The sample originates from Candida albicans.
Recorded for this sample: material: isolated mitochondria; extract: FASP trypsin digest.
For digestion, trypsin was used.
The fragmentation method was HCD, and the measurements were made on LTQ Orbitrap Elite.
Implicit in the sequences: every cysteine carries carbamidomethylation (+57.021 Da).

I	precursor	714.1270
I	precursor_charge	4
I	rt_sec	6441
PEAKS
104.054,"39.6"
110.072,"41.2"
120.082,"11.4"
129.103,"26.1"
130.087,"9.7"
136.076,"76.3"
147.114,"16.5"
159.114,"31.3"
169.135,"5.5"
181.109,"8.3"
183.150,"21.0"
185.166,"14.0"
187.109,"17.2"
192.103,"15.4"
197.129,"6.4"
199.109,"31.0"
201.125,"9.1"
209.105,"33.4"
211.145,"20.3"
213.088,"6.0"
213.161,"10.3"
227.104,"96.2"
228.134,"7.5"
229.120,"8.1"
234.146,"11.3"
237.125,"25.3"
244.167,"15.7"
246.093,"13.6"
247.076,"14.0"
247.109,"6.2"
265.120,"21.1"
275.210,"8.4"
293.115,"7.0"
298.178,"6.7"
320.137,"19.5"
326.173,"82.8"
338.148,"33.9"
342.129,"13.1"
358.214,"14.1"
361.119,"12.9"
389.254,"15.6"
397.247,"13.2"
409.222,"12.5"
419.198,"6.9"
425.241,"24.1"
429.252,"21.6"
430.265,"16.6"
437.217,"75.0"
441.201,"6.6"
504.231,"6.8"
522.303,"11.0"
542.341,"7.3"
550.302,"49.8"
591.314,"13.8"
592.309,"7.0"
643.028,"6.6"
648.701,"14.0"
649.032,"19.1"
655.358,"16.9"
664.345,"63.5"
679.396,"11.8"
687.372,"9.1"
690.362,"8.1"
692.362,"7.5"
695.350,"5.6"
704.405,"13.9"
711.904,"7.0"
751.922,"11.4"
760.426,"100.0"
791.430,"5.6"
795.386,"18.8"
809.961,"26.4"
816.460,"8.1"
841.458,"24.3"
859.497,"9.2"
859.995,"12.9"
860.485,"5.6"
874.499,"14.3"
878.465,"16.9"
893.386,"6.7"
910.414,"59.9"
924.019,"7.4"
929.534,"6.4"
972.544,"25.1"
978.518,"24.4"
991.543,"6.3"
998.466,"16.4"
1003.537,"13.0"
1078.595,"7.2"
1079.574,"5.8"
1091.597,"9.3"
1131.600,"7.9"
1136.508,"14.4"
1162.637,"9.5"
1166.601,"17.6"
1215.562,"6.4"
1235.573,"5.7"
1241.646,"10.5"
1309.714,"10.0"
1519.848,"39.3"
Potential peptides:
  HAEVINMDPEVVPLFAIHHISDNKK (confidence 99%)
Mods: none
Molecular formula: C128H201N35O37S
Monoisotopic mass: 2852.4643 Da
Intensity explained: 76%
Bonds covered: 22 of 24
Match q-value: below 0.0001
Protein: protein disulfide-isomerase (PDI1, A0A1D8PR99)
Neutral mass: 2852.479 Da
Order not shown by the fragments: H1-A2, S21-D22
Fragment assignments:
- y1, 147.11
- y2, 275.21
- y3, 389.25
- y5, 591.31
- y6, 704.41
- y7, 841.46
- y8, 978.52
- y9, 1091.60
- y10, 1162.64
- y11, 1309.71
- y11^2, 655.36
- y12^2, 711.90
- y13, 1519.85
- y13^2, 760.43
- y14^2, 809.96
- y15^2, 859.50
- y16^2, 924.02
- y17^2, 972.54
- y17^3, 648.70
- b2, 209.11
- b3, 338.15
- b4, 437.22
- b5, 550.30
- b6, 664.35
- b7, 795.39
- b8, 910.41
- b10, 1136.51
- b11, 1235.57
- y1-H2O, 129.10
- y1-NH3, 130.09
- y6-NH3, 687.37
- b3-H2O, 320.14
- b8-NH3, 893.39
- b21-H2O^2, 1166.60
- a2, 181.11
- a4, 409.22
- a5, 522.30
- internal-VP-CO, 169.14
- internal-PL-CO, 183.15
- internal-VI-CO, 185.17
- internal-VP, 197.13
- internal-PE-CO, 199.11
- internal-IS, 201.13
- internal-PL, 211.15
- internal-DP, 213.09
- internal-VI, 213.16
- internal-PE, 227.10
- internal-IN, 228.13
- internal-EV, 229.12
- internal-NM, 246.09
- internal-MD, 247.08
- internal-PEV, 326.17
- internal-DPE, 342.13
- internal-PLF, 358.21
- internal-NMD, 361.12
- internal-PEVV, 425.24
- internal-PLFA, 429.25
- internal-DPEV, 441.20
- internal-PLFAI, 542.34
- internal-PLFAIH, 679.40
- imm. M, 104.05
- imm. H, 110.07
- imm. F, 120.08
- y17^3 iso1, 649.03
- y15^2 iso1, 860.00
Further peaks fit a co-eluting peptide: SVYSLSVDGYLPK/2 at m/z 714.38, with b2 187.11, y2 244.17, y6 692.36, y7 791.43, y8 878.47, y11 1241.65